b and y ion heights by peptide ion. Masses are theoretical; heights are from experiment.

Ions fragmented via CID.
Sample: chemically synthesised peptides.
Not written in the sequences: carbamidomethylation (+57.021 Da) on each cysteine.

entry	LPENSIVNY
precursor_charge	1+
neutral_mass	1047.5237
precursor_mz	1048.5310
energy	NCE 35
Mass	Relative	label
296.12	2	y2
340.19	5	b3
395.19	6	y3
454.23	18	b4
508.28	5	y4
541.26	32	b5
595.31	8	y5
654.35	51	b6
709.35	8	y6
753.41	71	b7
838.39	3	y7
867.46	100	b8
935.45	21	y8

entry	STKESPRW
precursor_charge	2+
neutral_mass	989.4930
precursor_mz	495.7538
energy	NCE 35
Mass	Relative	label
159.09	2	imm W
189.09	4	b2
205.10	8	y1
267.13	1	b5(2+)
315.66	2	b6(2+)
317.18	7	b3
361.20	2	y2
393.71	23	b7(2+)
401.71	100	y6(2+)
446.22	22	b4
452.24	15	y7(2+)
458.25	16	y3
533.26	5	b5
545.28	60	y4
674.33	81	y5
786.41	8	b7
802.42	15	y6

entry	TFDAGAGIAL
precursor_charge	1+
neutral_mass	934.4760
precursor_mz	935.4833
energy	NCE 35
Mass	Relative	label
373.24	1	y4
444.28	3	y5
501.30	5	y6
563.25	6	b6
572.34	4	y7
620.27	8	b7
687.37	10	y8
733.35	100	b8
804.39	61	b9

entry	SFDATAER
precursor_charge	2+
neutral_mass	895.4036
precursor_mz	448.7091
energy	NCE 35
Mass	Relative	label
175.12	2	y1
235.11	27	b2
304.16	6	y2
350.13	28	b3
375.20	22	y3
405.19	3	y7(2+)
421.17	20	b4
476.25	41	y4
522.22	9	b5
547.28	31	y5
593.26	3	b6
662.31	100	y6
722.30	2	b7

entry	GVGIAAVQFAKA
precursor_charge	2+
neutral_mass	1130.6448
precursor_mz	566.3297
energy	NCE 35
Mass	Relative	label
214.12	4	b3
218.15	19	y2
289.19	4	y3
327.20	13	b4
398.24	18	b5
436.26	18	y4
459.77	6	y9(2+)
469.28	41	b6
488.28	5	y10(2+)
521.81	100	b11(2+)
663.38	13	y6
696.40	22	b8
734.42	21	y7
805.46	29	y8
843.47	9	b9
914.51	90	b10
918.54	5	y9
975.56	2	y10
1042.60	1	b11

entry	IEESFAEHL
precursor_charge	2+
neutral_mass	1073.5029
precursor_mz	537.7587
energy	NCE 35
Mass	Relative	label
243.13	50	b2
269.16	5	y2
372.18	12	b3
398.20	6	y3
416.70	2	y7(2+)
459.21	7	b4
469.24	20	y4
472.21	14	b8(2+)
481.22	4	y8(2+)
606.28	5	b5
616.31	15	y5
677.31	2	b6
703.34	30	y6
806.36	2	b7
832.38	100	y7
943.42	3	b8
961.43	10	y8

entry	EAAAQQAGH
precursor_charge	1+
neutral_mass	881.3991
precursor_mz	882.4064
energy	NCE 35
Mass	Relative	label
272.12	5	b3
284.14	20	y3
343.16	1	b4
412.19	21	y4
471.22	9	b5
540.25	11	y5
599.28	51	b6
611.29	70	y6
670.32	63	b7
682.33	94	y7
727.34	100	b8
753.36	37	y8

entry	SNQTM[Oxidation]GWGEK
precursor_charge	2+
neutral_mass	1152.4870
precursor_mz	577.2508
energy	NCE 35
Mass	Relative	label
202.08	19	b2
276.16	10	y2
288.64	2	y5(2+)
330.14	18	b3
333.18	100	y3
362.16	2	y6(2+)
412.68	3	y7(2+)
431.19	20	b4
476.71	54	y8(2+)
519.26	17	y4
533.73	20	y9(2+)
635.25	6	b6
723.31	43	y6
821.32	38	b7
824.36	94	y7
878.35	11	b8
952.42	43	y8
1007.39	20	b9

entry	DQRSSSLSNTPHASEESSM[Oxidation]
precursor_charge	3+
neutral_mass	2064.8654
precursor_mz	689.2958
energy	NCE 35
Mass	Relative	label
253.09	6	y2
340.12	4	y3
469.16	2	y4
495.70	1	y9(2+)
538.75	6	b10(2+)
546.22	2	y10(2+)
603.24	2	y11(2+)
646.76	4	y12(2+)
655.81	5	b12(2+)
661.29	2	b6
734.84	5	b14(2+)
774.37	2	b7
790.33	2	y15(2+)
799.36	16	b15(2+)
861.41	2	b8
863.89	68	b16(2+)
893.33	3	y8
907.40	57	b17(2+)
911.90	2	y17(2+)
950.92	100	b18(2+)
975.45	1	b9
990.38	4	y9
1076.50	2	b10

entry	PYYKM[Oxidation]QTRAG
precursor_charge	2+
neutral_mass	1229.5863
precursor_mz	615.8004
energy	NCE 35
Mass	Relative	label
261.12	15	b2
303.18	5	y3
404.23	14	y4
414.19	6	b6(2+)
424.19	19	b3
464.72	1	b7(2+)
485.74	53	y8(2+)
532.28	23	y5
542.77	100	b8(2+)
552.28	43	b4
567.27	80	y9(2+)
578.28	21	b9(2+)
679.32	34	y6
699.32	2	b5
807.41	28	y7
827.38	7	b6
928.42	7	b7
970.48	29	y8
1084.52	5	b8
1133.54	3	y9

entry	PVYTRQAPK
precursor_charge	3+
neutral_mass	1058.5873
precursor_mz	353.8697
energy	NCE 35
Mass	Relative	label
147.11	3	y1
197.13	9	b2
244.17	5	y2
309.17	3	b5(2+)
315.20	2	y3
373.20	4	b6(2+)
408.72	15	b7(2+)
432.24	100	y7(2+)
443.26	3	y4
457.25	8	b8(2+)
481.77	50	y8(2+)
816.44	1	b7

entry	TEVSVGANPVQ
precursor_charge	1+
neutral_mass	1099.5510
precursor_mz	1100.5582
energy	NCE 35
Mass	Relative	label
330.17	2	b3
343.20	18	y3
417.20	4	b4
457.24	38	y4
516.27	4	b5
528.28	14	y5
573.29	2	b6
585.30	58	y6
644.33	8	b7
684.37	47	y7
758.37	92	b8
771.40	63	y8
855.42	12	b9
870.47	42	y9
954.49	100	b10